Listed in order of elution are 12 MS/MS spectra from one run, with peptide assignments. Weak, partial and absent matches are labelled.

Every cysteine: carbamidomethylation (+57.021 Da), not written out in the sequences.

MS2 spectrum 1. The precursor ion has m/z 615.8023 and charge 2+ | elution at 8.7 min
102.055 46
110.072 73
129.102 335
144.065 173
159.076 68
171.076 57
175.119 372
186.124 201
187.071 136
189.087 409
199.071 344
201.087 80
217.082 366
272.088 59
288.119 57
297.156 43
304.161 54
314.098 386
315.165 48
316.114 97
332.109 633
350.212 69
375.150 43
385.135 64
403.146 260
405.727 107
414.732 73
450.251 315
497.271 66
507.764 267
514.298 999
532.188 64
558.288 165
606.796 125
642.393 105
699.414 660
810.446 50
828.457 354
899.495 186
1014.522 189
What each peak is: 175.119 y1 +R | 304.161 y2 +E | 514.298 y4 +PL | 642.393 y5 +K | 699.414 y6 +G | 350.212 y6^2+ | 828.457 y7 +E | 414.732 y7^2+ | 899.495 y8 +A | 450.251 y8^2+ | 1014.522 y9 +D | 507.764 y9^2+ | 558.288 y10^2+ +T | 217.082 b2 +DT | 332.109 b3 +D | 403.146 b4 +A | 532.188 b5 +E | 497.271 y4-17 | 810.446 y7-18 | 405.727 y7-18^2+ | 199.071 b2-18 | 314.098 b3-18 | 385.135 b4-18 | 189.087 a2 | 375.150 a4 | 606.796 precursor-18^2+ | 159.076 int. DA-28 | 186.124 int. GK | 187.071 int. DA | 201.087 int. AE | 288.119 int. TDA | 297.156 int. EGK-18 | 315.165 int. EGK | 316.114 int. DAE | 102.055 E immonium
Peptide call: DTDAEGKPLER
Assignment confidence: 99%
Other candidates: none
Backbone bonds with an ion: 9 of 10

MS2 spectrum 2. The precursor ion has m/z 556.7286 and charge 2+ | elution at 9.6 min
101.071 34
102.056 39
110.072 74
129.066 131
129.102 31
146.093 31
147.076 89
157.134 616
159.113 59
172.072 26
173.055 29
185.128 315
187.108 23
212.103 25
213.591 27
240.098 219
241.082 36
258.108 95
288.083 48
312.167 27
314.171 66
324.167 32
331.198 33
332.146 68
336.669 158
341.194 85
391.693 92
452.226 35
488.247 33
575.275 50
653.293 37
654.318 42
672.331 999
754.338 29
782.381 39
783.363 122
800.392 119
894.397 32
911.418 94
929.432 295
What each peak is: 653.293 y5 | 754.338 y6 +T | 173.055 b2 +DG | 288.083 b3 +D | 102.056 E immonium
Peptide call: DGDATYDEAR
Assignment confidence: 90%
Other candidates: none
Backbone bonds with an ion: 4 of 9

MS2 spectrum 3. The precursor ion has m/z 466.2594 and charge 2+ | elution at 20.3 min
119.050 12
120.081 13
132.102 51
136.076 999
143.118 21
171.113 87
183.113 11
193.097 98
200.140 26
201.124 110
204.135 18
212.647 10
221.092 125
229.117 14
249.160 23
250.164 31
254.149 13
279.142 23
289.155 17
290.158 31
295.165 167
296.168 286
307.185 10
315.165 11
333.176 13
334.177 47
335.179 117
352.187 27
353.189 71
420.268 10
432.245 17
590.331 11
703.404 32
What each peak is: 204.135 y2 +GK | 333.176 y3 +E | 432.245 y4 +V | 703.404 y7 +GTI | 229.117 b2 +DL | 315.165 y3-18 | 201.124 a2
Peptide call: DLGTIVEGK
Assignment confidence: 90%
Other candidates: none
Backbone bonds with an ion: 4 of 8

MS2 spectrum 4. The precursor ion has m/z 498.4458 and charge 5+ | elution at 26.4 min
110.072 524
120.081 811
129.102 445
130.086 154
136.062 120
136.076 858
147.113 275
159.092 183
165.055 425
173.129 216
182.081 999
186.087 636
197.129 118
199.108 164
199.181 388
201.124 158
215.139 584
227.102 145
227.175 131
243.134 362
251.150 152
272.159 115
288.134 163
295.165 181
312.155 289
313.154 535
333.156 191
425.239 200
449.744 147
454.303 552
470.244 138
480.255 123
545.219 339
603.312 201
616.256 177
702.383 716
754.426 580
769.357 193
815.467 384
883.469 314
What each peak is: 147.113 y1 +K | 545.219 b5 | 616.256 b6 +A | 129.102 y1-18 | 130.086 y1-17 | 110.072 H immonium | 120.081 F immonium
Peptide call: KEGDDAPESPDIHFEPVVHLEK
Assignment confidence: 60%
Other candidates: none

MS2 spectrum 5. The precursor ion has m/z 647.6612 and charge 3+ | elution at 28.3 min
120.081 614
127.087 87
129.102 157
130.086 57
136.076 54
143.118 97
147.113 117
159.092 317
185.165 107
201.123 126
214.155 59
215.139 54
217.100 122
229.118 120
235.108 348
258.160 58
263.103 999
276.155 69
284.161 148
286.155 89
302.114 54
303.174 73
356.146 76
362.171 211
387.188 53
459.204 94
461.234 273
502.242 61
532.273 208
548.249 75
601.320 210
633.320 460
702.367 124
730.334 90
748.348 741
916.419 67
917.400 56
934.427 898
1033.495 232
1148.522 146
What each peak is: 147.113 y1 +K | 601.320 y5 | 702.367 y6 +T | 229.118 b2 +LD | 129.102 y1-18 | 130.086 y1-17 | 201.123 a2
Peptide call: LDIEKEDPDALTPEEVK
Assignment confidence: 90%
Other candidates: none
Backbone bonds with an ion: 4 of 16

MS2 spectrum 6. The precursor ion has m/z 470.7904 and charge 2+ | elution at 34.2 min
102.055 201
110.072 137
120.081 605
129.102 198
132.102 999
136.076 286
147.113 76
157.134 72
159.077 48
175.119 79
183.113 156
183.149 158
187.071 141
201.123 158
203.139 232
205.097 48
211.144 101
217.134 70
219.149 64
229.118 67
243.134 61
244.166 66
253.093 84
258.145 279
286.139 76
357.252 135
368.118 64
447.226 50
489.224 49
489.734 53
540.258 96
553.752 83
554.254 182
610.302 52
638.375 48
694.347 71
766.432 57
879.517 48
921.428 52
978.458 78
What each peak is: 147.113 y1 +K | 357.252 y3 +PL | 229.118 b2 +EV | 129.102 y1-18 | 102.055 a1 | 201.123 a2
Peptide call: EVIELPLK
Assignment confidence: 90%
Other candidates: none
Backbone bonds with an ion: 3 of 7

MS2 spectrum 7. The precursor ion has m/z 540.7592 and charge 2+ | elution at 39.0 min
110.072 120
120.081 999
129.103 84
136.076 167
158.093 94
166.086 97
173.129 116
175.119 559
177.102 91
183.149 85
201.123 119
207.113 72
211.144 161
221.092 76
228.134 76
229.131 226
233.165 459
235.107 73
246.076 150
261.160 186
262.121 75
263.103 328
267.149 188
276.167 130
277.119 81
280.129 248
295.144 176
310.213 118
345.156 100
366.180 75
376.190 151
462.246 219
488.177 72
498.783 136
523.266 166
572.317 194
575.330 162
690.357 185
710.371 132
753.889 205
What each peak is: 175.119 y1 +R | 276.167 y2 +T | 462.246 y3 +W | 575.330 y4 +L | 690.357 y5 +D | 158.093 y1-17 | 488.177 b5-18 | 120.081 F immonium
Peptide call: EGGFDLWTR
Assignment confidence: 99%
Other candidates: none
Backbone bonds with an ion: 5 of 8

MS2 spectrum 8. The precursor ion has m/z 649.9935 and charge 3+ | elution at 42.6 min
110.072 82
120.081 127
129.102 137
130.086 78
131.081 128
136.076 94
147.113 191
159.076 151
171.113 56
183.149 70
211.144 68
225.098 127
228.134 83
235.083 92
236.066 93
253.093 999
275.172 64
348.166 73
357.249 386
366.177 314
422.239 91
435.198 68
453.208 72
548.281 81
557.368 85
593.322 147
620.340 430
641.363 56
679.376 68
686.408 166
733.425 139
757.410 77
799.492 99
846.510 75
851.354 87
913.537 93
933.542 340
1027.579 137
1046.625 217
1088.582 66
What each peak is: 147.113 y1 +K | 851.354 y7 | 757.410 b7 | 129.102 y1-18 | 130.086 y1-17
Peptide call: KLDSLEALGAVNDICSDK
Assignment confidence: 60%
Other candidates: none

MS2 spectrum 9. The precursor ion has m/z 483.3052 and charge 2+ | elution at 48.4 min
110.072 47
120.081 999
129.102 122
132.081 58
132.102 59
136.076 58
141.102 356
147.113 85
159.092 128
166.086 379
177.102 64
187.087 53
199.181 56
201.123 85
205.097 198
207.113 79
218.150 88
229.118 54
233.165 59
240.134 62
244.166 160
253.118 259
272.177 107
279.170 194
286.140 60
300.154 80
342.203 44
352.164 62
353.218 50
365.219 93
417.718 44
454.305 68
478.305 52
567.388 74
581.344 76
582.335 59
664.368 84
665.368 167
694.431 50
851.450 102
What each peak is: 147.113 y1 +K | 244.166 y2 +P | 454.305 y4 +PL | 567.388 y5 +L | 286.140 b3 +GDL | 129.102 y1-18
Peptide call: GDLLLPLPK
Assignment confidence: 90%
Other candidates: none
Backbone bonds with an ion: 5 of 8

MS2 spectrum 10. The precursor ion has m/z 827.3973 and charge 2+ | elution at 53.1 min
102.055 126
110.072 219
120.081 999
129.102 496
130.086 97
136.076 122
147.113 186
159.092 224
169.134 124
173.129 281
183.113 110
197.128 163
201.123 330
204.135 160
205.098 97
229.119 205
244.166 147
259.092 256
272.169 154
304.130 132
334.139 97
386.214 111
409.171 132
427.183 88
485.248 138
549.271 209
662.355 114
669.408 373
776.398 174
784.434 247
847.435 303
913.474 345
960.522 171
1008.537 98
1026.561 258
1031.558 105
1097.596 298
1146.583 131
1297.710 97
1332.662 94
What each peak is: 147.113 y1 +K | 549.271 y4 +CIE | 662.355 y5 +L | 776.398 y6 +N | 847.435 y7 +A | 960.522 y8 +L | 1031.558 y9 +A | 1146.583 y10 +D | 129.102 y1-18 | 130.086 y1-17 | 304.130 b3-18 | 334.139 int. FGE | 102.055 E immonium | 120.081 F immonium
Peptide call: SSFGEDALANLCIEK
Assignment confidence: 90%
Other candidates: none
Backbone bonds with an ion: 8 of 14

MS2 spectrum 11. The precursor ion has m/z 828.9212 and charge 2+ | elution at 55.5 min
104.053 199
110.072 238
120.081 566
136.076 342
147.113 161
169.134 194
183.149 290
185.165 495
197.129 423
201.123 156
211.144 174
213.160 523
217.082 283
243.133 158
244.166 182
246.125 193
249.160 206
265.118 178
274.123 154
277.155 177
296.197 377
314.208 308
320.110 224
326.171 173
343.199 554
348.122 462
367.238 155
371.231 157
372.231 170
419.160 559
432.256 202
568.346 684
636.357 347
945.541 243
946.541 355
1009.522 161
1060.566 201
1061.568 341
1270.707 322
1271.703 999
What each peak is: 147.113 y1 +K | 1009.522 y8 | 265.118 a2 | 136.076 Y immonium
Peptide call: EYELLTLQEDYIK
Assignment confidence: 60%
Other candidates: none

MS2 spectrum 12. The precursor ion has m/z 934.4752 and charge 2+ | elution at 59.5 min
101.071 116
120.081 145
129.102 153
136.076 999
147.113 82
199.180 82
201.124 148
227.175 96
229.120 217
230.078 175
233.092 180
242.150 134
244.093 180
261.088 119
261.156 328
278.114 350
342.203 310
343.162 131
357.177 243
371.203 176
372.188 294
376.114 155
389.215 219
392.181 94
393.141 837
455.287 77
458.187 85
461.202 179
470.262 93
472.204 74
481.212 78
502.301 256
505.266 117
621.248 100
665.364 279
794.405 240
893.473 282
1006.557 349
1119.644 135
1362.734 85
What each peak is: 147.113 y1 +K | 261.156 y2 +N | 389.215 y3 +Q | 502.301 y4 +L | 665.364 y5 +Y | 794.405 y6 +E | 893.473 y7 +V | 1006.557 y8 +I | 1119.644 y9 +I | 1362.734 y11 +DQ | 278.114 b2 +YN | 393.141 b3 +D | 621.248 b5 +LD | 129.102 y1-18 | 371.203 y3-18 | 372.188 y3-17 | 261.088 b2-17 | 376.114 b3-17 | 199.180 int. II-28 | 201.124 int. DL-28 | 227.175 int. II | 229.120 int. DL | 230.078 int. ND | 242.150 int. QI | 244.093 int. DQ | 342.203 int. IVE | 343.162 int. NDL | 357.177 int. LDQ | 392.181 int. VEY | 455.287 int. IIVE | 458.187 int. NDLD | 470.262 int. LDQI | 472.204 int. DLDQ | 505.266 int. IVEY | 101.071 Q immonium | 136.076 Y immonium
Peptide call: YNDLDQIIVEYLQNK
Assignment confidence: 99%
Other candidates: none
Backbone bonds with an ion: 13 of 14

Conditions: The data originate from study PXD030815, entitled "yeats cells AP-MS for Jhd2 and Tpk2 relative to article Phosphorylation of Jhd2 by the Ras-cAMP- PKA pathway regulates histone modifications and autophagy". The sample was prepared from Saccharomyces cerevisiae. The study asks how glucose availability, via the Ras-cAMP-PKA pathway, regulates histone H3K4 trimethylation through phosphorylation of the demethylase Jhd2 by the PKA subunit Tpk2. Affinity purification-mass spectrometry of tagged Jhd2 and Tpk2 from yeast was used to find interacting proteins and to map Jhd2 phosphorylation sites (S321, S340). The sample: material: affinity-purified protein complexes from cell lysate; medium: YPD rich medium; time: grown to OD600 1.0; extract: anti-FLAG or IgG bead affinity purification, on-bead trypsin digest. Peptides were produced with trypsin as the protease. The mass spectrometer used was Q Exactive HF, with HCD as the fragmentation method.